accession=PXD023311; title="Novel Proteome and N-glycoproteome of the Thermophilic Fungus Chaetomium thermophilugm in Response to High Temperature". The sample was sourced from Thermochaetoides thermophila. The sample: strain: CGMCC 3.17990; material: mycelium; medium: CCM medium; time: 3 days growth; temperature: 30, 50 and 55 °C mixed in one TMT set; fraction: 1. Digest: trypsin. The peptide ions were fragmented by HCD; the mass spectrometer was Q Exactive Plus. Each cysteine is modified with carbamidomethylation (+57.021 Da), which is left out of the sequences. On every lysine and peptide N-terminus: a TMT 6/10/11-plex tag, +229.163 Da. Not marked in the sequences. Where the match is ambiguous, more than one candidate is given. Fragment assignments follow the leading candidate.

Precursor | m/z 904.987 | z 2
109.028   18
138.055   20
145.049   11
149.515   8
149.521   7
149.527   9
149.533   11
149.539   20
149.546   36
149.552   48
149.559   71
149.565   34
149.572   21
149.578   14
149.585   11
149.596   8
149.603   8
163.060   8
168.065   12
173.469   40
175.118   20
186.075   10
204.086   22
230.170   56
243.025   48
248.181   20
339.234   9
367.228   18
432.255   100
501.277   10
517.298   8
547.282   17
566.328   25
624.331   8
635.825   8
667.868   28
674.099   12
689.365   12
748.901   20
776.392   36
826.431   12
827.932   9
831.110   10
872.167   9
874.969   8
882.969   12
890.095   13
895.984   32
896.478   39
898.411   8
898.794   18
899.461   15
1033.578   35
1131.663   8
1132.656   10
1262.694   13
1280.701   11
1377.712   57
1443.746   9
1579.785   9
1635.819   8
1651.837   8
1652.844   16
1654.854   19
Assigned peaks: y(1) at 175.118; y(4) at 432.255; y(5) at 547.282; y(7) at 1033.578; y(7)^2 at 517.298; b(1) at 367.228; b(4) at 776.392; b(6) at 1262.694; b(7) at 1377.712; b(7)^2 at 689.365; a(1) at 339.234; precursor-H2O^2 at 895.984; precursor-NH3^2 at 896.478; intact tag at 230.170
Candidate peptides: {"HFFDKEN(+0.98)GTVR": "98%"}
Mods: deamidation on N7
Theoretical neutral mass: 1807.9623 Da
Bond coverage: 5 of 10
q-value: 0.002
Source protein: Meiotically up-regulated protein Msb1/Mug8 domain-containing protein (CTHT_0057410, G0SCJ0)
Location: 87-97
Protein's organism: Chaetomium thermophilum
Observed mass: 1807.959 Da
Order not shown by the fragments: F2-D4, K5-E6, G8-V10